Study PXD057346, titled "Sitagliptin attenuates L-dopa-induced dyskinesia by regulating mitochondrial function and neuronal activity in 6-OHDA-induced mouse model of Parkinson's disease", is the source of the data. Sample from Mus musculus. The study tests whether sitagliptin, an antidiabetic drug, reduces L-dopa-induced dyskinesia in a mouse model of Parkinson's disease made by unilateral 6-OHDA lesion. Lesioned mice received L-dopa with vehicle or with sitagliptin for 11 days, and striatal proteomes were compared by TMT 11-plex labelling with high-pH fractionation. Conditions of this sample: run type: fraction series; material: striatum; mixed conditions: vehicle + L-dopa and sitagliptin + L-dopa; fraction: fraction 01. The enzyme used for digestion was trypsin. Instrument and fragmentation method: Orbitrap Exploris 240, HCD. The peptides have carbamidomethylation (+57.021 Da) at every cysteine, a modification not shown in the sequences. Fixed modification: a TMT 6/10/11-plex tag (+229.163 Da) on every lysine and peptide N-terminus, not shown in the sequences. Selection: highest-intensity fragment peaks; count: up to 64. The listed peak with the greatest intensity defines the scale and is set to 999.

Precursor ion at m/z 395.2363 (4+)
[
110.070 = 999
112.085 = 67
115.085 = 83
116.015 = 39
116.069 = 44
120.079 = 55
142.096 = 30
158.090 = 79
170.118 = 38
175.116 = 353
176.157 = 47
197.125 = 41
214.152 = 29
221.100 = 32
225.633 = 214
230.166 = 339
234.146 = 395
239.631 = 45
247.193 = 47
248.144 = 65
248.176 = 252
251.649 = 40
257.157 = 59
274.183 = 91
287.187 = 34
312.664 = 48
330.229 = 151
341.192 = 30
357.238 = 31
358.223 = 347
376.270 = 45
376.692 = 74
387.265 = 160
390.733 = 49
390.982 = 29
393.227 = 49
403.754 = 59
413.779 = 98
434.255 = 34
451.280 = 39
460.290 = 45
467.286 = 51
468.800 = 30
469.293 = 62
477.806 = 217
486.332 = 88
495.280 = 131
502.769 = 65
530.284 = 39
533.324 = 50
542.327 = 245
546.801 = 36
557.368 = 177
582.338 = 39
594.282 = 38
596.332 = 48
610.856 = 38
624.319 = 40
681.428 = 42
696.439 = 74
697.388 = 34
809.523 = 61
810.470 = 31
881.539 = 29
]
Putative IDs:
#1 QHEQLRAVIVR, 0.99
Formula: C66[13C]4H121N22[15N]O18; Error: -12.9 ppm; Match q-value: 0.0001; Species: Mus musculus; Observed mass: 1576.916 Da; Residues the ladder does not order: none
Peaks accounted for: {"110.070": "Imm-H", "175.116": "y1", "358.223": "b1", "230.166": "whole tag", "542.327": "y9^2", "477.806": "y8^2", "557.368": "y5", "387.265": "y3", "330.229": "a1", "495.280": "b2", "413.779": "y7^2", "274.183": "y2", "486.332": "y4", "158.090": "y1-NH3", "376.692": "b4^2", "696.439": "y6-NH3", "112.085": "Imm-R-NH3", "502.769": "b6-NH3^2", "248.144": "b2^2", "469.293": "y8-NH3^2", "809.523": "y7-NH3", "257.157": "y2-NH3", "467.286": "a2", "533.324": "y9-H2O^2", "390.733": "prec-H2O^4", "596.332": "b8^2", "312.664": "b3^2", "239.631": "b2-NH3^2", "624.319": "b3", "610.856": "y10^2", "546.801": "b7^2", "357.238": "y6^2", "341.192": "b6^3", "390.982": "prec-NH3^4"}